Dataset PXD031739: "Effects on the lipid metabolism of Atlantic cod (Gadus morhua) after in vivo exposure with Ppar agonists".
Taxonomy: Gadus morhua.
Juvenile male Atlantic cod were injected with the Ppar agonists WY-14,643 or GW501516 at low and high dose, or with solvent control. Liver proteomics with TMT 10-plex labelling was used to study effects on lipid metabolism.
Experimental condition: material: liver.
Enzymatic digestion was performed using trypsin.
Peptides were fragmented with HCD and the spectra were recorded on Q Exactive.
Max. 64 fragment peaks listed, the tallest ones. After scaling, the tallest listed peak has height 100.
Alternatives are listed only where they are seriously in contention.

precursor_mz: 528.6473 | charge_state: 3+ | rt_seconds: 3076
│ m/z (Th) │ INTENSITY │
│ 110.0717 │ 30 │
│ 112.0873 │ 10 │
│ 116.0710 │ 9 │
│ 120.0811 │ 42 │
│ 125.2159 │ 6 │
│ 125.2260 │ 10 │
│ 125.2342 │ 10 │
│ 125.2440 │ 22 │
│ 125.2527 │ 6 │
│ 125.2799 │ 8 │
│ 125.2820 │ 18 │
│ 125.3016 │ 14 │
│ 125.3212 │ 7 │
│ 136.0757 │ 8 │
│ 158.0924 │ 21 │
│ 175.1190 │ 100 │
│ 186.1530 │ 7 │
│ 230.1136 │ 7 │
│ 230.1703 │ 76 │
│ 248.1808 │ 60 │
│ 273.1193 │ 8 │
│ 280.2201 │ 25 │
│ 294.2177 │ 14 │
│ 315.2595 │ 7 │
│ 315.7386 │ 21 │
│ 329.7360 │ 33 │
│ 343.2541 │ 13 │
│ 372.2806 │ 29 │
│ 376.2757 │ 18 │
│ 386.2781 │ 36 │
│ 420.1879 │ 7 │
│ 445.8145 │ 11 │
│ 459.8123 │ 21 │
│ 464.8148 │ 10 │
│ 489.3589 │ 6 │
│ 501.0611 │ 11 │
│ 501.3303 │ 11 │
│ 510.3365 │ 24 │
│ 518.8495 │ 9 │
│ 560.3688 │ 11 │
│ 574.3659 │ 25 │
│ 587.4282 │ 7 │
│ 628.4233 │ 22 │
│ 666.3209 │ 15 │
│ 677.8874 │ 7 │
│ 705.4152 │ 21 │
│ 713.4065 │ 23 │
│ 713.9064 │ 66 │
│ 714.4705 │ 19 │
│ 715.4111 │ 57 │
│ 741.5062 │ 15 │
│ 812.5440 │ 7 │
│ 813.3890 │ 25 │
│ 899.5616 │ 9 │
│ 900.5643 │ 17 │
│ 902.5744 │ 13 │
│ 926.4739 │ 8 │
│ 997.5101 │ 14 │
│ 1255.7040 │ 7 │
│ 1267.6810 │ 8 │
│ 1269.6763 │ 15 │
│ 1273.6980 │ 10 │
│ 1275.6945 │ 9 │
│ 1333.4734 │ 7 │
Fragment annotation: 112.09 imm(R-NH3); 120.08 imm(F); 158.09 y1-NH3; 175.12 y1; 230.17 tag ion; 273.12 y2-NH3; 294.22 b1++; 329.74 b2++; 386.28 b3++; 420.19 y3-NH3; 459.81 b4++; 501.33 b5-H2O++; 510.34 b5++; 574.37 b6++; 587.43 b1; 666.32 y5; 705.42 b8++; 813.39 y6; 926.47 y7; 997.51 y8
Suggested sequence: (tmt)-K(tmt)AIFTQFDR, firm
PTMs: a TMT 6/10/11-plex tag on the N-terminus and a TMT 6/10/11-plex tag on K1; Calculated mass: 1582.9237 Da; Intensity explained: 42%; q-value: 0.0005; Measured neutral mass: 1582.920 Da